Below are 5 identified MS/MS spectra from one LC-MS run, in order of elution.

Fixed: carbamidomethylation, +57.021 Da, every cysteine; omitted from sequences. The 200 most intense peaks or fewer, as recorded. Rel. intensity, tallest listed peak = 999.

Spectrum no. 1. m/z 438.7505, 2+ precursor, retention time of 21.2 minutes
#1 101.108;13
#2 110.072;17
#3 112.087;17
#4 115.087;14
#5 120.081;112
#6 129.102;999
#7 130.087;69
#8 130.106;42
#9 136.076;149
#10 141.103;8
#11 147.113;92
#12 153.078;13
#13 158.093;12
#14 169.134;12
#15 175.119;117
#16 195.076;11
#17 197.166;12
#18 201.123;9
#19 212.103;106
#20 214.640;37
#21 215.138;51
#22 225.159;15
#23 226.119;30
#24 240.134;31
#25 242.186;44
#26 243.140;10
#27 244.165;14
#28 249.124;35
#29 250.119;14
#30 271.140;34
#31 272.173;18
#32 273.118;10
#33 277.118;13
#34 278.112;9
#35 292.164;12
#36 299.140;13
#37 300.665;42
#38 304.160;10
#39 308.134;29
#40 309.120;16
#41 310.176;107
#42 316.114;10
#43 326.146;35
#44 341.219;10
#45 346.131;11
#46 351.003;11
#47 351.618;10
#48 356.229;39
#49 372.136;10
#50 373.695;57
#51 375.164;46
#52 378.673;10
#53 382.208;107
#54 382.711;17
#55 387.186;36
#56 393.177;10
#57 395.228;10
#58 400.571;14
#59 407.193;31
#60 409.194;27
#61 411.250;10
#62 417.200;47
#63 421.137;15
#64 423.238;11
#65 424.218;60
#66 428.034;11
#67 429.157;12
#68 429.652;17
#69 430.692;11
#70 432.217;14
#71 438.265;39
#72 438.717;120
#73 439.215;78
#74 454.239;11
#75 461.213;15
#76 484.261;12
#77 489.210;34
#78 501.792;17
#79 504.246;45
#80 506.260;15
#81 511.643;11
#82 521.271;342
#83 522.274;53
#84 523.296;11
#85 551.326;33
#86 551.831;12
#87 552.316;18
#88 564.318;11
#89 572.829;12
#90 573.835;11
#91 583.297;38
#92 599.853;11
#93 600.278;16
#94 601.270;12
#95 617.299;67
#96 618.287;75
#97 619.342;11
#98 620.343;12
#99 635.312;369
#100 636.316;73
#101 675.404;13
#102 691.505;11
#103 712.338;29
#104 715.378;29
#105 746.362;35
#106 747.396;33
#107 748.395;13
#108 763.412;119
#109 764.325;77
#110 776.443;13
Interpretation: IKNPNYK - high; alternatively LKNPNYK - very low
These differ only by I and L, which have the same mass.
Calculated monoisotopic mass: 875.4865 Da | Error: -0.1 ppm | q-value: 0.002
Assigned peaks, assuming the first:
y1-H2O 129.102
y5 635.312
y4 521.271
imm(Y) 136.076
y6 763.412
y6++ 382.208
y2 310.176
y1 147.113
y5-NH3 618.287
y5 13C 636.316
y1-NH3 130.087
y3 424.218
y6-NH3++ 373.695
y4 13C 522.274
internal-PNY 375.164
y4-NH3 504.246
b2 242.186
y1-H2O 13C 130.106
b3 356.229
internal-NPN 326.146
internal-NPNY 489.210
y3-NH3 407.193
y6++ 13C 382.711
b2-NH3 225.159
imm(K) 101.108
y2-H2O 292.164
internal-KNPN 454.239

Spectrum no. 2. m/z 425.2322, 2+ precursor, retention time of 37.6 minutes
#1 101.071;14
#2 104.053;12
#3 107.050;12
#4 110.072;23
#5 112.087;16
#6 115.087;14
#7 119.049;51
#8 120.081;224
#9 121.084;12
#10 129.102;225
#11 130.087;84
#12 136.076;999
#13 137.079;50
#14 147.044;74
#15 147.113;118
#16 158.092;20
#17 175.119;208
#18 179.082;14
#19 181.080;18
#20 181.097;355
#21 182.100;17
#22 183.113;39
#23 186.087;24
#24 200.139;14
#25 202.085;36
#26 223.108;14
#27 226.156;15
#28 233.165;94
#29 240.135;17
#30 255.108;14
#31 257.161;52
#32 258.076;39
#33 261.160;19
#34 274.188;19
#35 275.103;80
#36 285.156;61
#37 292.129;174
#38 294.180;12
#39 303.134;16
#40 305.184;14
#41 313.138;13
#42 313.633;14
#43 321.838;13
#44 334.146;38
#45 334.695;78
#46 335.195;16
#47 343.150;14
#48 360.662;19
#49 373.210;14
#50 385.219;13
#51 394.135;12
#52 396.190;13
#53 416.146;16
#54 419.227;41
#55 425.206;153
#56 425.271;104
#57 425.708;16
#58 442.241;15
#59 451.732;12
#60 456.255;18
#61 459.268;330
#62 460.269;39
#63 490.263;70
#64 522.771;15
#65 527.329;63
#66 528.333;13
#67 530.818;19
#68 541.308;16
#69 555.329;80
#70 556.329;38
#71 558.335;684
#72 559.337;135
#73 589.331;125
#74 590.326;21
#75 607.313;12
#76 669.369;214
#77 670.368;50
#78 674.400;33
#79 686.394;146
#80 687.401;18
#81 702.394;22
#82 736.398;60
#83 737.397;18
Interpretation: YQVGQVR - high
Calculated monoisotopic mass: 848.4505 Da | Error: -0.7 ppm | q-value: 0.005
Assigned peaks:
imm(Y) 136.076
y5 558.335
y4 459.268
y6-NH3 669.369
y1 175.119
b2 292.129
y6 686.394
y5 13C 559.337
b2-NH3 275.103
internal-QVG 285.156
y2-NH3 257.161
imm(Y) 13C 137.079
y6-NH3 13C 670.368
y4 13C 460.269
internal-GQ 186.087
y1-NH3 158.092
y2 274.188
y6 13C 687.401
imm(R-NH3) 112.087
y5-NH3 541.308
y4-NH3 442.241
imm(Q) 101.071
y3-NH3 385.219

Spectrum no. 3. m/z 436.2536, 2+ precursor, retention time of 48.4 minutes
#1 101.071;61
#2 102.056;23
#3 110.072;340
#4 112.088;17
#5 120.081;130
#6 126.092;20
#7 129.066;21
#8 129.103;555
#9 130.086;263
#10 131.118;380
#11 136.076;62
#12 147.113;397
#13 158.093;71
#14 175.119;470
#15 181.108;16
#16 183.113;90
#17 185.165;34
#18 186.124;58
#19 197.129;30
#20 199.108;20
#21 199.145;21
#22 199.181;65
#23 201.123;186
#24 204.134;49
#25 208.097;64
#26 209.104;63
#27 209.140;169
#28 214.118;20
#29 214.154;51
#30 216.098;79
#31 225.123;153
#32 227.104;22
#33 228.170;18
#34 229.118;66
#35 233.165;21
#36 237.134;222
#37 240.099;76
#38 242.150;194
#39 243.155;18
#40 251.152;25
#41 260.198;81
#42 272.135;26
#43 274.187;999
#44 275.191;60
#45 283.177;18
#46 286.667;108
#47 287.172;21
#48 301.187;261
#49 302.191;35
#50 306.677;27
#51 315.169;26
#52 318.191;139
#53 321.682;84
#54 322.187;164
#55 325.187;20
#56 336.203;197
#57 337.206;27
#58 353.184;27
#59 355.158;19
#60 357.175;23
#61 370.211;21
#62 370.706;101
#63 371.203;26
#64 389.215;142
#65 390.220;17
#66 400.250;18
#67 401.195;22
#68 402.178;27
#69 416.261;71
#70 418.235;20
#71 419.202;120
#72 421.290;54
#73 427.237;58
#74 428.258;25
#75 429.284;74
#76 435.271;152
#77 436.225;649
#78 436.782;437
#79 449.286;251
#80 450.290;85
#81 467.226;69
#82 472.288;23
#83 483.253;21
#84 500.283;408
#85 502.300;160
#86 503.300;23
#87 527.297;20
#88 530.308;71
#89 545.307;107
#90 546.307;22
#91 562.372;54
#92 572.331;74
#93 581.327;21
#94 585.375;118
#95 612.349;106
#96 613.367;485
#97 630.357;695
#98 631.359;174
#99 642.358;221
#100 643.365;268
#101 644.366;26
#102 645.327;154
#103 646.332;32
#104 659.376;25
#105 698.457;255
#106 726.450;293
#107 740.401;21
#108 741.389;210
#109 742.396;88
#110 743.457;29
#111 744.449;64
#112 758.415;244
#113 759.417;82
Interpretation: LQQLDVR - high
Calculated monoisotopic mass: 870.4923 Da | Error: +0.4 ppm | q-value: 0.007
Assigned peaks:
y2 274.187
y5 630.357
y1 175.119
y6 758.415
y6-NH3 741.389
b2 242.150
y5 13C 631.359
y4 502.300
b2-NH3 225.123
y3 389.215
y5-H2O 612.349
y6-H2O++ 370.706
y6-NH3 13C 742.396
y6 13C 759.417
y1-NH3 158.093
imm(Q) 101.071
y2 13C 275.191
a2 214.154
b3-NH3 353.184
y5-H2O++ 306.677
y3-H2O 371.203
y4 13C 503.300
internal-QLD 357.175
b3 370.211
y6-H2O 740.401
b2 13C 243.155
imm(R-NH3) 112.088
y3 13C 390.220
Probably co-isolated: HVVLITNVKPGK [z=3] - y1 147.113, y2 204.134, b2 237.134, y3 301.187, b3 336.203, y4 429.284, b4 449.286, b5 562.372

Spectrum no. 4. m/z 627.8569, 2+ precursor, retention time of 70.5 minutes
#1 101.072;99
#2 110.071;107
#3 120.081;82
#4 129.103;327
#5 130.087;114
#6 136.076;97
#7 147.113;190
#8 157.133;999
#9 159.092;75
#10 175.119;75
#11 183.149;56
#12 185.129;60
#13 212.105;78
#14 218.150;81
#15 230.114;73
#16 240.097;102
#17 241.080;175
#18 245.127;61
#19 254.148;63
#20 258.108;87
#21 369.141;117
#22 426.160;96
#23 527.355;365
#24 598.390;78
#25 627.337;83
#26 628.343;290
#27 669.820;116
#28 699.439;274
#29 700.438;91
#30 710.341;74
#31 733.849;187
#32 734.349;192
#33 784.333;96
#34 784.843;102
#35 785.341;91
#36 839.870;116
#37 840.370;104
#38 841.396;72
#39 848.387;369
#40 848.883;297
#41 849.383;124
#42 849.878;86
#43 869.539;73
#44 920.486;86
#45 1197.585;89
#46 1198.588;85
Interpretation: QEQGITAPLVAK - very high
Calculated monoisotopic mass: 1253.6980 Da | Error: +1.0 ppm | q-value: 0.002
Assigned peaks:
y5 527.355
y1-H2O 129.103
y7 699.439
y1 147.113
b2-NH3 241.080
b3-NH3 369.141
y1-NH3 130.087
b2-H2O 240.097
a1 101.072
b4-NH3 426.160
y7 13C 700.438
b2 258.108
b9-H2O 920.486
y2 218.150
y6 598.390
b7-H2O 710.341
y9 869.539
a2 230.114

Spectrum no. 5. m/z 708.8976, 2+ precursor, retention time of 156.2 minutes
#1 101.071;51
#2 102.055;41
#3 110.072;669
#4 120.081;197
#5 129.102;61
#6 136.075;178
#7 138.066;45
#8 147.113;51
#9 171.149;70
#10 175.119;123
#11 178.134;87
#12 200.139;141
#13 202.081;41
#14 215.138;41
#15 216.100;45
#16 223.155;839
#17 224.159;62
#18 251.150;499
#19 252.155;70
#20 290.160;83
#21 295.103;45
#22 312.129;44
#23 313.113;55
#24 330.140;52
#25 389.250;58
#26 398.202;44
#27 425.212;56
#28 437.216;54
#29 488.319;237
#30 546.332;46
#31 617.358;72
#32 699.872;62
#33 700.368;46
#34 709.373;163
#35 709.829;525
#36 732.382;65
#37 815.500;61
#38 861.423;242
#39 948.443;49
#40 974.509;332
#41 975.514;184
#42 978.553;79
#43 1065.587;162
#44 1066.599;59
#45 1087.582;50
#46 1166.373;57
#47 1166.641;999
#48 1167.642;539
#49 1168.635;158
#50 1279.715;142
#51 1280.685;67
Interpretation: HITSYLVDLLSR - high
Calculated monoisotopic mass: 1415.7773 Da | Error: +2.4 ppm | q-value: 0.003
Assigned peaks:
y10 1166.641
a2 223.155
imm(H) 110.072
y10 13C 1167.642
b2 251.150
y4 488.319
imm(Y) 136.075
y9 1065.587
y11 1279.715
y1 175.119
y8 978.553
b2 13C 252.155
a2 13C 224.159
y7 815.500
y9 13C 1066.599
internal-IT 215.138
Probably co-isolated: QSNILEDLDTLR [z=2] - b2 216.100, b3 330.140, y3 389.250, y5 617.358, y8 974.509

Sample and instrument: Cleaved with trypsin. MS instrument: Q Exactive.